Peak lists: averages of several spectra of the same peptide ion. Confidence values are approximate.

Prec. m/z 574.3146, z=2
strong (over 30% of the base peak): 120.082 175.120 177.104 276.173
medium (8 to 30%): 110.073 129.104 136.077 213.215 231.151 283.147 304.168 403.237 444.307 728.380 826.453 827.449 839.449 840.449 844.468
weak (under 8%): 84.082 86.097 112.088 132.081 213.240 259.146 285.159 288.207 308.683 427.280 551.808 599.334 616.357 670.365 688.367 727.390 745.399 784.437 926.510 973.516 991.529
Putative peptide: [Carbamidomethyl]-FVVEGDLRR (prob. 0.99)
PTMs: carbamidomethylation on the N-terminus
Formula: C50H82N16O15
Calculated monoisotopic mass: 1146.6146 Da
Share of listed intensity explained: 72%
Bond coverage: 5 of 8
Order taken from the database: F1-V2, G5-D6, L7-R8
Ion assignments: [(86.097, "L/I immonium"), (112.088, "R-17 immonium"), (120.082, "F immonium"), (175.120, "y(1)"), (177.104, "a(1)"), (276.173, "a(2)"), (304.168, "b(2)"), (308.683, "y(5)^2"), (403.237, "b(3)"), (427.280, "y(3)-17"), (444.307, "y(3)"), (599.334, "y(5)-17"), (616.357, "y(5)"), (727.390, "y(6)-18"), (728.380, "y(6)-17"), (745.399, "y(6)"), (826.453, "y(7)-18"), (827.449, "y(7)-17"), (844.468, "y(7)"), (926.510, "y(8)-17"), (973.516, "b(8)")]

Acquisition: organism=Escherichia coli. Fragmentation = HCD.